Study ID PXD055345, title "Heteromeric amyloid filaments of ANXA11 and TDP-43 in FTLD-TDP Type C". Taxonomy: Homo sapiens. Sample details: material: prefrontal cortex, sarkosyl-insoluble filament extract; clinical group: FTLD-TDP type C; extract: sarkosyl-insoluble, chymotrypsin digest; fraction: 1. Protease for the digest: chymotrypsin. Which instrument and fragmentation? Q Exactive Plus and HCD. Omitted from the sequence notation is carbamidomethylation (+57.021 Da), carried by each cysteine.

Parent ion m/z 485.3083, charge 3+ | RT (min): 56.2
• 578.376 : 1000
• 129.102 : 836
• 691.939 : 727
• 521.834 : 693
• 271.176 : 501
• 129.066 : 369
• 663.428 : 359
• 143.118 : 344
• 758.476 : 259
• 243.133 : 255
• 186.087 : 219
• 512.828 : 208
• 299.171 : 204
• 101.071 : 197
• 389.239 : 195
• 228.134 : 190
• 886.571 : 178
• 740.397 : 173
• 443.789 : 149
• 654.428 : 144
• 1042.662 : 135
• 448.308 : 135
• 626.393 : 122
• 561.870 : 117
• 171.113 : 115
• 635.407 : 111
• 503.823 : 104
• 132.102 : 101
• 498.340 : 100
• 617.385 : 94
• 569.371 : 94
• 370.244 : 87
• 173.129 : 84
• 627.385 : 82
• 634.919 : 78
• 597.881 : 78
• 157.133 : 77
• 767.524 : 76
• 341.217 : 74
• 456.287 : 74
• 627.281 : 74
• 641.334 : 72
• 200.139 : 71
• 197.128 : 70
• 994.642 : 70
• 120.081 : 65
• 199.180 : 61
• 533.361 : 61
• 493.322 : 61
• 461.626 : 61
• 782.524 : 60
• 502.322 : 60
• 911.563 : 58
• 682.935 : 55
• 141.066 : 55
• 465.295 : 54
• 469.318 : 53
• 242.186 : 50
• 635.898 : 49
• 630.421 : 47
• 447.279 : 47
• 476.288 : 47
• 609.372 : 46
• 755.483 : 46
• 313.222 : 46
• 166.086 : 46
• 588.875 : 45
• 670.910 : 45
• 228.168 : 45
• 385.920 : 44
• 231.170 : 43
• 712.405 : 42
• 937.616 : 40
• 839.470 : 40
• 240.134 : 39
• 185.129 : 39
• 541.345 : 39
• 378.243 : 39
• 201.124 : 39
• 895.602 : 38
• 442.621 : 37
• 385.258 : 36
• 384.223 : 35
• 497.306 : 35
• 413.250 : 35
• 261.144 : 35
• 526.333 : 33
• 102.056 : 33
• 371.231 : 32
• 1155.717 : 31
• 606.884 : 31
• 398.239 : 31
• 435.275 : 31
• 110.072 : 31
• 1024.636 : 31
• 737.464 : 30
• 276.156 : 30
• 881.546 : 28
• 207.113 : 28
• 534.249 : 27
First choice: AGGIIGVKGAKIKEL (confidence 0.99)
Calculated mass: 1452.9028 Da
Precursor mass error: +0.2 ppm
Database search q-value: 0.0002
Protein match: Heterogeneous nuclear ribonucleoprotein K (HNRNPK, P61978)
Position in protein: 156-170
Precursor neutral mass: 1452.903 Da
Order not fixed by the main ion series: G9-A10
Assigned peaks: 132.102 y1+, 261.144 y2+, 389.239 y3+, 502.322 y4+, 630.421 y5+, 758.476 y7+, 886.571 y8+, 443.789 y8++, 493.322 y9++, 1042.662 y10+, 521.834 y10++, 578.376 y11++, 634.919 y12++, 663.428 y13++, 442.621 y13+++, 691.939 y14++, 461.626 y14+++, 129.066 b2+, 186.087 b3+, 299.171 b4+, 243.133 y2-H2O+, 371.231 y3-H2O+, 435.275 y8-NH3++, 512.828 y10-H2O++, 569.371 y11-H2O++, 654.428 y13-H2O++, 682.935 y14-H2O++, 588.875 b13-NH3++, 101.071 a2+, 271.176 a4+, 143.118 internal GI-CO, 171.113 internal GI, 200.139 internal AK, 228.134 internal GGI, 228.168 internal VK, 242.186 internal KI, 313.222 internal AKI, 341.217 internal GGII, 370.244 internal GAKI, 385.258 internal KGAK, 102.056 imm E